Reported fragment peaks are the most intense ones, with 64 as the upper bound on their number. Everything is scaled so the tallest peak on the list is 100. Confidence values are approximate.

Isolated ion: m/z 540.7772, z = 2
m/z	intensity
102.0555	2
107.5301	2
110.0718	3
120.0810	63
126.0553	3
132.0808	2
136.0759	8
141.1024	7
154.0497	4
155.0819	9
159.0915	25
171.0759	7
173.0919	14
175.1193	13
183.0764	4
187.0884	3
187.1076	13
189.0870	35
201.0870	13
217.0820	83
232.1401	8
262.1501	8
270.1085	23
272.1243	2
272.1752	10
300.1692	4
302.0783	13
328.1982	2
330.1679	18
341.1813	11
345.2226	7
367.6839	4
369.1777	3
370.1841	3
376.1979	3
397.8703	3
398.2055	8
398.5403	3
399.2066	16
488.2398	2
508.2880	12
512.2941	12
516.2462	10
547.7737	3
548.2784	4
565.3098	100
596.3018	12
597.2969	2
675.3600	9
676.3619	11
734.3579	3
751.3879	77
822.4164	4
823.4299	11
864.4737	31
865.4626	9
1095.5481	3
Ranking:
1. SELWGYLGR (confidence 0.99)
Formula: C50H73N13O14 | Monoisotopic mass: 1079.5400 Da | Precursor mass error: -0.1 ppm | Share of listed intensity explained: 59% | Bonds covered: 7 of 8 | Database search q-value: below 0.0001 | Measured neutral mass: 1079.540 Da | Order taken from the database: S1-E2
Peak annotations: y(1) (175.1193); y(2) (232.1401); y(3) (345.2226); y(4) (508.2880); y(5) (565.3098); y(6) (751.3879); y(6)^2 (376.1979); y(7) (864.4737); b(2) (217.0820); b(3) (330.1679); b(4) (516.2462); y(3)-NH3 (328.1982); y(5)-NH3 (548.2784); y(6)-NH3 (734.3579); y(6)-NH3^2 (367.6839); a(2) (189.0870); internal LW-CO (272.1752); internal LW (300.1692); imm(E) (102.0555); imm(Y) (136.0759); imm(W) (159.0915)

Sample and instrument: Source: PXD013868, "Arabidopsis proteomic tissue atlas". Source organism: Arabidopsis thaliana. The sample: strain: Columbia-0; genotype: wild type. Proteins were subjected to digestion with trypsin. The instrument was Q Exactive HF, and the fragmentation method was HCD.